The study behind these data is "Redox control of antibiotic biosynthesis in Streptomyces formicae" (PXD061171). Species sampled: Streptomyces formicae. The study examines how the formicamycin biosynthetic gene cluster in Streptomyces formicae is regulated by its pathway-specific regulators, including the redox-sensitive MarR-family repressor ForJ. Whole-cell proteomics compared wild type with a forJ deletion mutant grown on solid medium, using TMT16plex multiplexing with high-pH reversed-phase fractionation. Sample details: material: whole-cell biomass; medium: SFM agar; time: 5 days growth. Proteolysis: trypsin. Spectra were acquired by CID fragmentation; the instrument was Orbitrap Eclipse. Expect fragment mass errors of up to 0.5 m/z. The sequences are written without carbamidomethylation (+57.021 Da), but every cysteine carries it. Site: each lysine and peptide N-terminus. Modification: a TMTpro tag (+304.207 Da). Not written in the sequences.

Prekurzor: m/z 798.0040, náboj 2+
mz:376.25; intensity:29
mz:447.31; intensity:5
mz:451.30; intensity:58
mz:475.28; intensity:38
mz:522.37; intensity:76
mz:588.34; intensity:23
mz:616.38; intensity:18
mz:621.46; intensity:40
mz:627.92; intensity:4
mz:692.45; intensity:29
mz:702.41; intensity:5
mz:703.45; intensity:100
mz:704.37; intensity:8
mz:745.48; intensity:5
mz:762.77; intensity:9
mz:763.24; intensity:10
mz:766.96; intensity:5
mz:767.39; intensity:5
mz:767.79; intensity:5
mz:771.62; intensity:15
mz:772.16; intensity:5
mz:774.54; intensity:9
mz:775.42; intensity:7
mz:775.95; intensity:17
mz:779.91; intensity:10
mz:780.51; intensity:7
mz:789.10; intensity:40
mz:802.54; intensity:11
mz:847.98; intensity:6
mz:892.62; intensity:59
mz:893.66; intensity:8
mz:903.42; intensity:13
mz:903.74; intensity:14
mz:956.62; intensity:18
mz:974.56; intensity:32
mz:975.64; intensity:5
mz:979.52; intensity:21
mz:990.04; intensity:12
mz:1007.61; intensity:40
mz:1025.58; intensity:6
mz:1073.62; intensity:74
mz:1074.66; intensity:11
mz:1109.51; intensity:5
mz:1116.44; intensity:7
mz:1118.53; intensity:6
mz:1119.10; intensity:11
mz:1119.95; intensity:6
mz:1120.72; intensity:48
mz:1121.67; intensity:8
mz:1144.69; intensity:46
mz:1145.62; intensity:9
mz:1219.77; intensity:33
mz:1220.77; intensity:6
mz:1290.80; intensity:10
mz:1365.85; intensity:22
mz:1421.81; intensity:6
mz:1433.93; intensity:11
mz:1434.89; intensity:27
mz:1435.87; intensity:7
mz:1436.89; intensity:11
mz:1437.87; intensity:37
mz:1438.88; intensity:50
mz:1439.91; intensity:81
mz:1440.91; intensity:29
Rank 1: AVLDVTAVAK [99%]
PTMs: only the fixed ones | Formula: C60[13C]14H129N13[15N]4O20 | Monoisotopic mass: 1593.9951 Da | Mass error: -1.0 ppm | Bond coverage: 9 of 9 | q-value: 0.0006 | Protein match: Alanine racemase N-terminal domain-containing protein (KY5_4040, A0A291QBW1) | Location: 221-230
Annotated peaks:
376.25  b(1)
447.31  a(2)
451.30  y(1)
475.28  b(2)
522.37  y(2)
588.34  b(3)
621.46  y(3)
692.45  y(4)
703.45  b(4)
704.37  b(4) M+1
774.54  a(5)
789.10  parent-H2O^2+
802.54  b(5)
892.62  y(6)
893.66  y(6) M+1
903.42  b(6)
956.62  b(7)-H2O
974.56  b(7)
975.64  b(7) M+1
1007.61  y(7)
1073.62  b(8)
1074.66  b(8) M+1
1120.72  y(8)
1121.67  y(8) M+1
1144.69  b(9)
1145.62  b(9) M+1
1219.77  y(9)
1220.77  y(9) M+1